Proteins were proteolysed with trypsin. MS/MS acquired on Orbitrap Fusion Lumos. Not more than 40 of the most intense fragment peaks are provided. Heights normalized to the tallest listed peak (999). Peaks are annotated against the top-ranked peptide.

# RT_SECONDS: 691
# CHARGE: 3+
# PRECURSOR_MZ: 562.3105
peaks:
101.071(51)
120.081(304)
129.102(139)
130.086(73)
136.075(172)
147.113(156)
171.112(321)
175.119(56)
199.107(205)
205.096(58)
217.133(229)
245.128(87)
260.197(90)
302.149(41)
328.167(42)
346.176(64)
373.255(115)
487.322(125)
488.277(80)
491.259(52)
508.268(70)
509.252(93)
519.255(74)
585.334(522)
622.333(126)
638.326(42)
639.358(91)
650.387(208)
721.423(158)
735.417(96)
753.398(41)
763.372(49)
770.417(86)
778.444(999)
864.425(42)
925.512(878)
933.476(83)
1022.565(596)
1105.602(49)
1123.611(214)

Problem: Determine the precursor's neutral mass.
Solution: The calculation (m/z − 1.00728) × 3 returns 1683.910 Da.

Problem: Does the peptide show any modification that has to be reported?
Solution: No, nothing to report.

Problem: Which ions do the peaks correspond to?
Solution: 175.119 is y1 +R; 373.255 is y3 +VV; 488.277 is y4 +D; 585.334 is y5 +P; 770.417 is y7 +GQ; 933.476 is y8 +Y; 639.358 is b5; 508.268 is b4-H2O; 509.252 is b4-NH3; 622.333 is b5-NH3; 735.417 is b6-NH3; 101.071 is a1; 120.081 is imm F; 136.075 is imm Y

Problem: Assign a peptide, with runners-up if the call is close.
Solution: QLFHLIYGQPDVVR - firm, 99%

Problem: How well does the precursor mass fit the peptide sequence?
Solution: Calc. m/z 562.3105, error 0.0 ppm.

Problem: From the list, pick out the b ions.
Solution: b5.

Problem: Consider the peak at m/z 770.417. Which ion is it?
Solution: The m/z 770.417 peak is y7, meaning the last 7 residues (GQPDVVR), charge 1+.